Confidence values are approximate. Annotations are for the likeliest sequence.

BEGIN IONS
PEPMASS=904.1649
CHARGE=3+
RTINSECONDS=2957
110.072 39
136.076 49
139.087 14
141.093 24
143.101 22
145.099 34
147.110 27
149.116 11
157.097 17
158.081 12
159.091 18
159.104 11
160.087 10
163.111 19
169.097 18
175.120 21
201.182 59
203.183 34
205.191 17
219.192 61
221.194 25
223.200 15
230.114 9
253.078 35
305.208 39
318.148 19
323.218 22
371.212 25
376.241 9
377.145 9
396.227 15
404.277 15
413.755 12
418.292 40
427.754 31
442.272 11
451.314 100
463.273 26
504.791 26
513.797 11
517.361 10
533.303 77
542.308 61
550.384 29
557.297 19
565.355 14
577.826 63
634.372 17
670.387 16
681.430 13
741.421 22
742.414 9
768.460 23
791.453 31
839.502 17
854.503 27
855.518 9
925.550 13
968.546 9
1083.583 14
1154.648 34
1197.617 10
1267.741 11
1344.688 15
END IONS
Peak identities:
451.314,y1 +K(itraq8)
550.384,y2 +V
681.430,y3 +M
768.460,y4 +S
839.502,y5 +A
968.546,y6 +E
1083.583,y7 +D
1197.617,y8 +N
1344.688,y9 +F
442.272,b1 +(itraq8)-H
557.297,b2 +D
670.387,b3 +I
741.421,b4 +A
371.212,b4^2+
854.503,b5 +I
427.754,b5^2+
925.550,b6 +A
463.273,b6^2+
513.797,b7^2+ +T
542.308,b8^2+ +G
1154.648,b9 +A
577.826,b9^2+
1267.741,b10 +I
634.372,b10^2+
504.791,b7-H2O^2+
533.303,b8-H2O^2+
230.114,int ATG
318.148,int SMV
377.145,int FND
110.072,H immonium
Putative peptide: (itraq8)-HDIAIATGAIVFNDEASMVK(itraq8), 99%
PTMs: an iTRAQ 8-plex tag on the N-terminus and an iTRAQ 8-plex tag on K20
Mass error: +4.0 ppm
Matched intensity: 50%
Backbone bonds with an ion: 19 of 19
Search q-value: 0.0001
Protein match: Heat shock protein 60 (C7M84_013322, A0A3R7MS79)
Organism: Penaeus vannamei
Specificity: one end was not made by the enzyme

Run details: Derived from Penaeus vannamei. Peptides were produced with trypsin as the protease. Measurements were performed with Q Exactive HF as the instrument.